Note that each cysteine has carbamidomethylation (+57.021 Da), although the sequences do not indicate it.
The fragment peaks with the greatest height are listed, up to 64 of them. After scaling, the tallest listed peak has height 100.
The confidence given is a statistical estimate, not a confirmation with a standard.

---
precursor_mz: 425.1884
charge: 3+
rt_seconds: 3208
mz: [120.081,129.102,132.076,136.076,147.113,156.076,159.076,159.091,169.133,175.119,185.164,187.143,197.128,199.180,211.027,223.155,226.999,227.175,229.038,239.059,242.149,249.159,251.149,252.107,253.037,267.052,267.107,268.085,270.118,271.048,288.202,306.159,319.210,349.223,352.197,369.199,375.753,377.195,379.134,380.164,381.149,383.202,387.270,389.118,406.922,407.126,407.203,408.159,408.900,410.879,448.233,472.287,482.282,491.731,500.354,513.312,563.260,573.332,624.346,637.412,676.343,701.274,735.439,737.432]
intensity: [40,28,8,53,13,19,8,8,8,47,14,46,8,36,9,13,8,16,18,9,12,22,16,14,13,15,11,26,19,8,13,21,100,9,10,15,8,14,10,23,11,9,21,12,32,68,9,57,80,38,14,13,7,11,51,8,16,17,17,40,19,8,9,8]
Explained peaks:
175.119 → y1 +R
306.159 → y2 +M
377.195 → y3 +A
448.233 → y4 +A
563.260 → y5 +D
676.343 → y6 +L
407.203 → y7(2+) +H
491.731 → y8-NH3(2+)
159.091 → imm. W
Rank 1: NCWHLDAAMR [fairly confident, 90%]
PTMs: only the fixed ones | Explained intensity: 12% | Bond coverage: 7 of 9 | Source protein: Tyrosine-protein kinase CSK (CSK, P41240) | Protein positions: 421-430 | Protein's organism: Homo sapiens | Order not shown by the fragments: N1-W3

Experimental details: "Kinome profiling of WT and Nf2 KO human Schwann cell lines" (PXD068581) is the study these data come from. Sample origin: Homo sapiens. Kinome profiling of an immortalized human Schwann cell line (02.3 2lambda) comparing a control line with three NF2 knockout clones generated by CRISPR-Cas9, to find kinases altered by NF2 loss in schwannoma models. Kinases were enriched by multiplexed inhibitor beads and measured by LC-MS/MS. The protease used was trypsin. Acquisition details: instrument Q Exactive HF, fragmentation HCD.